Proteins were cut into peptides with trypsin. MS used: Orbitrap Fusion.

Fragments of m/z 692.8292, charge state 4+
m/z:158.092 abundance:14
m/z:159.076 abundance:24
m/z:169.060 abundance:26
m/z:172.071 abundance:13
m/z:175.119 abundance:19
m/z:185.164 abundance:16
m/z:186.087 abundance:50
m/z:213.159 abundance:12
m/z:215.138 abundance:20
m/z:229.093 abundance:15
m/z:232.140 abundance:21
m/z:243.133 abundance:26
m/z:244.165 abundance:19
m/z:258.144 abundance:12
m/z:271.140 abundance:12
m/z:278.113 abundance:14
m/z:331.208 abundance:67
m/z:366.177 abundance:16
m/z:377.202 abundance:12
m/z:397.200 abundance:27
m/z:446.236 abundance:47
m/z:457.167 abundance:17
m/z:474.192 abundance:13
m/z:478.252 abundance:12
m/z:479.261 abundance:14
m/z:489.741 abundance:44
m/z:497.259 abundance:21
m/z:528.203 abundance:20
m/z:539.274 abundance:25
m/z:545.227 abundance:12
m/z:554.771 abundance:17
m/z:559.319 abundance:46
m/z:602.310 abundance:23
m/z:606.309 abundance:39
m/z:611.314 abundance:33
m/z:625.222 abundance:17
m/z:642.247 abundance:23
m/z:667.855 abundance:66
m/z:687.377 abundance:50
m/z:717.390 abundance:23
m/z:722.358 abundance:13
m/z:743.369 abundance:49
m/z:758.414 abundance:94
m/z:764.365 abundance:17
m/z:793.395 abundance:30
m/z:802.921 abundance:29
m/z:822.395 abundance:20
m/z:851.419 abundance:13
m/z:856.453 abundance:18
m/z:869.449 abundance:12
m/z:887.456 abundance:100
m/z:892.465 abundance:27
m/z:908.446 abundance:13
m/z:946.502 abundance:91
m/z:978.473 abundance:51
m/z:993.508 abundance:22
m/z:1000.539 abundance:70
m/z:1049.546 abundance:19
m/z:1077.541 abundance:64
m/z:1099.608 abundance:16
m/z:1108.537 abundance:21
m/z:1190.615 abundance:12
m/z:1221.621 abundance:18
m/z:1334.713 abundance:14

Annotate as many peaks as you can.
377.202 [y3 +TEK], 478.252 [y4 +T], 606.309 [y6 +GA], 743.369 [y7 +H], 856.453 [y8 +L], 993.508 [y9 +H], 497.259 [y9^2+], 1108.537 [y10 +D], 554.771 [y10^2+], 1221.621 [y11 +L], 611.314 [y11^2+], 1334.713 [y12 +L], 667.855 [y12^2+], 717.390 [y13^2+ +V], 802.921 [y15^2+ +GN], 159.076 [b2 +TG], 474.192 [b5 +SNN], 545.227 [b6 +A], 764.365 [b22^3+], 258.144 [y2-H2O], 602.310 [y11-H2O^2+], 908.446 [y17-NH3^2+], 457.167 [b5-NH3], 528.203 [b6-NH3], 642.247 [b7-NH3], 271.140 [internal-GNV], 366.177 [internal-LDH], 479.261 [internal-LLDH]

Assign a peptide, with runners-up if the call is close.
TGSNNANYNNNGNVLLDHLHGATTEK (99%)
Likely interfering peptide: ANPDRPAQGAVIEAQLDVGR (3+, m/z 693.03): 175.119 [y1], 186.087 [b2], 232.140 [y2], 331.208 [y3], 446.236 [y4], 559.319 [y5], 687.377 [y6], 722.358 [b7], 758.414 [y7], 887.456 [y8], 978.473 [b10], 1000.539 [y9], 1077.541 [b11], 1099.608 [y10]